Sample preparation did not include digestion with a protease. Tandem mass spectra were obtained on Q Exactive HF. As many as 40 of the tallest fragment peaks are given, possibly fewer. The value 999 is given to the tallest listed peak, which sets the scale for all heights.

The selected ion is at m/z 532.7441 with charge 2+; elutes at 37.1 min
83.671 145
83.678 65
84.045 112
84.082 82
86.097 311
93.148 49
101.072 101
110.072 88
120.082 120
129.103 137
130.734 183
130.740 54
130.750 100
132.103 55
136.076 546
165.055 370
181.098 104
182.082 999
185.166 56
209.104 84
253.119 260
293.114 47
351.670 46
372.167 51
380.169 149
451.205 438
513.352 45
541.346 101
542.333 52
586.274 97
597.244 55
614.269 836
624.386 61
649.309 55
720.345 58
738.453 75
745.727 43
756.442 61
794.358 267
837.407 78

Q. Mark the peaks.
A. y1+ at 182.082, y2+ at 253.119, b3+ at 380.169, b4+ at 451.205, b5+ at 614.269, b5-NH3+ at 597.244, b7-H2O+ at 794.358, a5+ at 586.274, HA internal at 209.104, HAY internal at 372.167, imm. Q-NH3 at 84.045, imm. Q at 101.072, imm. H at 110.072, imm. Y at 136.076

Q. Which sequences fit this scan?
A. {"NQHAYPTAY": "very high, 99%"}

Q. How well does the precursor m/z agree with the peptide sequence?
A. The theoretical m/z is 532.7434, which gives an error of +1.3 ppm.

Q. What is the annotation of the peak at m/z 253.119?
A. m/z 253.119, ion y2+, the last 2 residues (AY), charge 1+.

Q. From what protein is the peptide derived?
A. Dermokine (DMKN, Q6E0U4), residues 434 to 442.